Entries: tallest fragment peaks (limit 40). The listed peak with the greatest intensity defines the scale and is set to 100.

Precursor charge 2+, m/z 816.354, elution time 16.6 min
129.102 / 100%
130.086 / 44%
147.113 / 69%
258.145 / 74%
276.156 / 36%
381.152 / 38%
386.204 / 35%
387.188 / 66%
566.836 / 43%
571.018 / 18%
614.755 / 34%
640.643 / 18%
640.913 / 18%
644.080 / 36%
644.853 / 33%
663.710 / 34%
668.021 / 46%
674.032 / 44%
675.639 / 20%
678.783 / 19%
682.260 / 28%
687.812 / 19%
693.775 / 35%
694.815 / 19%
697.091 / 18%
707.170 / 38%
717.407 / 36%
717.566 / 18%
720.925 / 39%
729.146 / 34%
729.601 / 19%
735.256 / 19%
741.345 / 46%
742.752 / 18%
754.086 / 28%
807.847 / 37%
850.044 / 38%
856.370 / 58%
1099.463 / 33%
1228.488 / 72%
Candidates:
1) DQHFRGDNEEQEK [99%]
Modified residues: none; Chemical formula: C66H98N22O27; Calculated monoisotopic mass: 1630.6972 Da; Bonds covered: 8 of 12; Protein match: Nuclear cap-binding protein subunit 2 (NCBP2, P52298); Taxon: Homo sapiens; Neutral mass: 1630.693 Da; Residues the ladder does not order: D1-Q2, F4-G6, N8-E9
Matched peaks: 129.10 = y1-H2O, 130.09 = y1-NH3, 147.11 = y1, 258.15 = y2-H2O, 276.16 = y2, 381.15 = b3, 386.20 = y3-H2O, 387.19 = y3-NH3, 614.76 = b10²⁺, 678.78 = b11²⁺, 694.82 = y11²⁺, 741.35 = b6, 807.85 = prec-NH3²⁺, 856.37 = b7, 1099.46 = b9, 1228.49 = b10

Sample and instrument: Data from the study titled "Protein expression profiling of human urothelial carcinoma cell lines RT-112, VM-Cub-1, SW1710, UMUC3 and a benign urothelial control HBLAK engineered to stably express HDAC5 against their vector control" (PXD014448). Derived from Homo sapiens. Conditions of this sample: strain: HBLAK; material: cultured cells; genotype: empty vector control; health: benign urothelial; medium: CnT-Prime epithelial culture medium. The protein sample was treated with trypsin for digestion. MS2 spectra: HCD, acquired on Q Exactive.